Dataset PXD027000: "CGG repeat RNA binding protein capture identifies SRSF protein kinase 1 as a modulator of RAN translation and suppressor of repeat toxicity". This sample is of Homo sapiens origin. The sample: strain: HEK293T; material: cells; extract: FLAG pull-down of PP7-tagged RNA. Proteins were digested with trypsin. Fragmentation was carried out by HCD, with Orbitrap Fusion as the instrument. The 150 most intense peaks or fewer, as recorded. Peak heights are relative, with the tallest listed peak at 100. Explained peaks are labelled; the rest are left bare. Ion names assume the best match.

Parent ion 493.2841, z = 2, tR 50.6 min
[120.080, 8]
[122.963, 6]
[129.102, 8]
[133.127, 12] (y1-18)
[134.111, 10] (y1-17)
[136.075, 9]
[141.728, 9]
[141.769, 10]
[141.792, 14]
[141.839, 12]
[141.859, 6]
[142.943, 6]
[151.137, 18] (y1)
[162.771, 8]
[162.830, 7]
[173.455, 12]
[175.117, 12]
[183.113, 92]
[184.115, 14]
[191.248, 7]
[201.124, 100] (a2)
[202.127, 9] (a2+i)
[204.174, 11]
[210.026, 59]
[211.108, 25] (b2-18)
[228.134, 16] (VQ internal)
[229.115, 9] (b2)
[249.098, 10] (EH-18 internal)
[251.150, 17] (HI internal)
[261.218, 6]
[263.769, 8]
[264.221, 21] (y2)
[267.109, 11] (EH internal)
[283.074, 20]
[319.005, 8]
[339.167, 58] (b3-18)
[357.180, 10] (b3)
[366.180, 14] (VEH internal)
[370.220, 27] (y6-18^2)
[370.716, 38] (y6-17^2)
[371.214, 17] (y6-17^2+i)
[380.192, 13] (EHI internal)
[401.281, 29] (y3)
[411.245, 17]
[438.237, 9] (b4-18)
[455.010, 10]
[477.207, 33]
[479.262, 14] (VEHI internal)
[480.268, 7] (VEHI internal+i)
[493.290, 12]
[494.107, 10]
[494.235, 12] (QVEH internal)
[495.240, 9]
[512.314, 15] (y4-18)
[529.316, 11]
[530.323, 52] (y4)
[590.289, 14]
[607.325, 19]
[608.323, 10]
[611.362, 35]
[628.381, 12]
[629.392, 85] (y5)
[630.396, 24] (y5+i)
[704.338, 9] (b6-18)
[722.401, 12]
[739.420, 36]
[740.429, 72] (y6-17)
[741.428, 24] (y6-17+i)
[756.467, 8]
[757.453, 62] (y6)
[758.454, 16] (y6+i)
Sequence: EVQVEHIK(+4), probability 99%
Mods: a SILAC label on K8
Chemical formula: C43H68[2H]4N12O14
Calculated monoisotopic mass: 984.5542 Da
Precursor mass error: -0.6 ppm
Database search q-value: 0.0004
Protein match: Carboxymethylenebutenolidase homolog (CMBL, Q96DG6)
Location: 24-31
Precursor neutral mass: 984.554 Da